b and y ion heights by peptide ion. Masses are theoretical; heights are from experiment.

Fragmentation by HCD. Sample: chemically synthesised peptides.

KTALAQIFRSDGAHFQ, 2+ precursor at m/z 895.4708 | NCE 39
147.0764   999 [y1]
230.1499   156 [b2]
294.1448   513 [y2]
301.1870   199 [b3]
414.2711   116 [b4]
431.2037   436 [y3]
485.3082   120 [b5]
559.2623   159 [y5]
613.3668   74 [b6]
748.9020   106 [b14^2]
761.3213   110 [y7]
1064.4908   212 [y9]
1177.5748   260 [y10]
1231.6793   314 [b11]
1305.6334   141 [y11]
1359.7379   259 [b13]

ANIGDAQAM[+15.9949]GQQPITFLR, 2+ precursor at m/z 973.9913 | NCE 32
175.1190   186 [y1]
186.0873   380 [b2]
288.2030   141 [y2]
299.1714   80 [b3]
356.1928   32 [b4]
435.2714   208 [y3]
471.2198   57 [b5]
536.3191   372 [y4]
542.2569   65 [b6]
639.3372   25 [y11^2]
649.4032   39 [y5]
670.3155   70 [b7]
741.3526   70 [b8]
746.4559   999 [y6]
874.5145   320 [y7]
881.4512   23 [y16^2]
888.3880   44 [b9]
1002.5731   96 [y8]
1059.5946   512 [y9]
1073.4680   19 [b11]
1201.5266   27 [b12]
1206.6300   250 [y10]
1277.6671   332 [y11]
1405.7256   146 [y12]
1476.7628   70 [y13]
1591.7897   30 [y14]
1648.8112   87 [y15]

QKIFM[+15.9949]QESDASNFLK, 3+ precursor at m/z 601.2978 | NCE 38
147.1128   999 [y1]
204.1363   36 [y3^2]
257.1608   102 [b2]
260.1969   582 [y2]
261.1577   187 [y4^2]
332.6780   92 [b5^2]
370.2449   193 [b3]
397.7058   62 [y7^2]
407.2653   449 [y3]
441.2218   96 [y8^2]
517.3133   65 [b4]
521.3082   284 [y4]
608.3402   678 [y5]
664.3487   185 [b5]
679.3774   752 [y6]
794.4043   500 [y7]
881.4363   827 [y8]
1010.4789   104 [y9]
1138.5375   54 [y10]

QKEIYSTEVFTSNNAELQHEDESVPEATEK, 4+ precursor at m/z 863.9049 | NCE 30
147.1128   59 [y1]
377.2031   60 [y3]
386.2034   81 [b3]
448.2402   142 [y4]
490.2402   191 [b8^2]
539.7744   80 [b9^2]
674.3356   999 [y6]
685.8071   117 [y12^2]
806.3785   116 [y14^2]
870.8998   181 [y15^2]
906.4183   351 [y16^2]
963.4398   320 [y17^2]
977.9733   85 [b17^2]
979.4731   264 [b8]
1020.4612   275 [y18^2]
1063.9773   561 [y19^2]
1078.5415   244 [b9]
1104.5055   151 [y10]
1114.5011   563 [y20^2]
1188.0353   287 [y21^2]
1370.6071   153 [y12]

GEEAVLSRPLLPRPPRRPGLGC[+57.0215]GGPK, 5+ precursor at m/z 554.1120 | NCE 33
147.1128   78 [y1]
187.0713   999 [b2]
244.1656   80 [y2]
301.1870   16 [y3]
316.1139   185 [b3]
358.2085   26 [y4]
387.1510   72 [b4]
450.2471   26 [y13^3]
499.7636   28 [y10^2]
534.6317   41 [y15^3]
572.3264   42 [y16^3]
642.3720   547 [y18^3]
642.3779   547 [b17^3]
674.8669   97 [y13^2]
750.4378   25 [b21^3]
761.1111   55 [y21^3]
794.1339   28 [y22^3]
842.4189   43 [y9]
842.4366   43 [b8]

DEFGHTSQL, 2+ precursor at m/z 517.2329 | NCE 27
132.1019   465 [y1]
245.0768   999 [b2]
260.1605   35 [y2]
387.6563   49 [b7^2]
392.1452   47 [b3]
395.1981   46 [y7^2]
448.2402   36 [y4]
451.6856   42 [b8^2]
585.2991   70 [y5]
586.2256   82 [b5]
642.3206   207 [y6]
687.2733   128 [b6]
774.3053   214 [b7]
789.3890   750 [y7]
902.3639   468 [b8]

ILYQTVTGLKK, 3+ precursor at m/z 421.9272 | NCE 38
147.1128   420 [y1]
227.1754   392 [b2]
273.6841   49 [y5^2]
275.2078   686 [y2]
388.2918   131 [y3]
390.2387   94 [b3]
445.3133   465 [y4]
546.3610   999 [y5]
645.4294   357 [y6]
746.4771   697 [y7]
874.5356   202 [y8]
1037.5990   83 [y9]

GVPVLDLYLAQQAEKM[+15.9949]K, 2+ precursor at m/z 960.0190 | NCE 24
147.1128   21 [y1]
254.1499   36 [b3]
294.1482   61 [y2]
353.2183   36 [b4]
422.2432   93 [y3]
466.3024   68 [b5]
551.2858   50 [y4]
581.3293   23 [b6]
622.3229   44 [y5]
669.8579   16 [y11^2]
694.4134   65 [b7]
727.3714   17 [y12^2]
750.3815   40 [y6]
783.9135   68 [y13^2]
857.4767   67 [b8]
878.4400   90 [y7]
881.9741   999 [y15^2]
886.9662   17 [b16^2]
931.5082   30 [y16^2]
949.4772   164 [y8]
970.5608   77 [b9]
1041.5979   37 [b10]
1062.5612   107 [y9]
1169.6565   22 [b11]
1225.6245   121 [y10]
1297.7151   20 [b12]
1338.7086   59 [y11]
1368.7522   14 [b13]
1453.7356   81 [y12]
1497.7948   39 [b14]
1566.8196   31 [y13]
1625.8898   19 [b15]
1665.8881   11 [y14]
1762.9408   14 [y15]
1772.9252   9 [b16]

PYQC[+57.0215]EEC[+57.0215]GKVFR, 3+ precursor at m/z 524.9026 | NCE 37
175.1190   806 [y1]
261.1234   355 [b2]
275.1790   11 [y4^2]
303.6897   41 [y5^2]
322.1874   651 [y2]
383.7051   277 [y6^2]
389.1819   277 [b3]
421.2558   898 [y3]
448.2263   64 [y7^2]
512.7477   78 [y8^2]
549.2126   81 [b4]
549.3508   256 [y4]
592.7630   383 [y9^2]
606.3722   999 [y5]
656.7923   68 [y10^2]
678.2552   71 [b5]
738.3239   80 [y11^2]
766.4028   988 [y6]
807.2978   37 [b6]
895.4454   646 [y7]
1024.4880   522 [y8]
1184.5187   701 [y9]
1312.5773   13 [y10]

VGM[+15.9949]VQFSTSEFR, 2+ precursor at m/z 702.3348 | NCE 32
157.0972   74 [b2]
175.1190   91 [y1]
304.1326   842 [b3]
322.1874   211 [y2]
403.2010   126 [b4]
451.2299   41 [y3]
501.2380   6 [y8^2]
531.2595   58 [b5]
538.2620   123 [y4]
550.7722   8 [y9^2]
624.2899   15 [y10^2]
639.3097   165 [y5]
652.8006   8 [y11^2]
678.3279   23 [b6]
726.3417   615 [y6]
873.4101   999 [y7]
1001.4687   897 [y8]
1100.5371   478 [y9]
1247.5725   12 [y10]
1304.5940   32 [y11]

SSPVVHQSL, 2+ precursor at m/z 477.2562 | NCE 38
110.0706   999 [imm H]
132.1019   390 [y1]
175.0713   504 [b2]
219.1339   308 [y2]
347.1925   268 [y3]
390.2242   221 [y7^2]
484.2514   837 [y4]
583.3198   349 [y5]
682.3882   287 [y6]
779.4410   254 [y7]

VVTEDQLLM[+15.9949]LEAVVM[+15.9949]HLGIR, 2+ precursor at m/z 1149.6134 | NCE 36
175.1190   762 [y1]
199.1441   820 [b2]
300.1918   206 [b3]
345.2245   822 [y3]
458.3085   546 [y4]
544.2613   210 [b5]
595.3674   999 [y5]
742.4028   539 [y6]
785.4039   338 [b7]
841.4713   543 [y7]
898.4880   206 [b8]
940.5397   311 [y8]
1011.5768   656 [y9]
1140.6194   664 [y10]
1253.7035   508 [y11]